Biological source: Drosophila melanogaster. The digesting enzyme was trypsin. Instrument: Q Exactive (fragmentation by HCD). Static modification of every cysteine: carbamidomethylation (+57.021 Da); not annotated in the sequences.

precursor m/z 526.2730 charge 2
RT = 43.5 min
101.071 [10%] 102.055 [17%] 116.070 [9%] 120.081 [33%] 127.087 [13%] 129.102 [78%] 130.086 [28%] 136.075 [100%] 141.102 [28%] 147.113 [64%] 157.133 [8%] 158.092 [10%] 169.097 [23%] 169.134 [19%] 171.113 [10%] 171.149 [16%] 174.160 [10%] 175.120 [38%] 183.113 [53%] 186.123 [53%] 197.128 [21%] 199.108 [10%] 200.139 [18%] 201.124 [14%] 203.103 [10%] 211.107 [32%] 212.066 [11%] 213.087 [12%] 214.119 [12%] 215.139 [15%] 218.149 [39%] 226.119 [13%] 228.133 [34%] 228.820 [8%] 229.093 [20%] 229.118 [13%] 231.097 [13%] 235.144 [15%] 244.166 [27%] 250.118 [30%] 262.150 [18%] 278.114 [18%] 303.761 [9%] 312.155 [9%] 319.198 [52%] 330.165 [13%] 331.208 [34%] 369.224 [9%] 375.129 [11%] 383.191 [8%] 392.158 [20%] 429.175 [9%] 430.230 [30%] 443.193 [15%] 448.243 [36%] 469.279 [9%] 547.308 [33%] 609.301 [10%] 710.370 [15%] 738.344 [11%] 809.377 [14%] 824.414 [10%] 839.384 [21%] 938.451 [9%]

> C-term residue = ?
Lysine, written K.

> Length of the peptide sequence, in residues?
9 residues in total.

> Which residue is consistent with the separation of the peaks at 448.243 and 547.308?
The gap is 99.065, which matches valine (V), residue mass 99.068.

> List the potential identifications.
LNNYVETAK [0.99]

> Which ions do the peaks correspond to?
ion	m/z
imm. E	102.055
y1-H2O	129.102
y1-NH3	130.086
imm. Y	136.075
y1	147.113
a2	200.139
y2-NH3	201.124
b2-NH3	211.107
y2	218.149
b2	228.133
int(VET-H2O)	312.155
y3	319.198
int(VET)	330.165
int(NNY)	392.158
y4-H2O	430.230
y4	448.243
y5	547.308
y6	710.370
y7	824.414
y8	938.451

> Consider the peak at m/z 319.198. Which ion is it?
m/z 319.198: y3, the last 3 residues (TAK), charge 1+.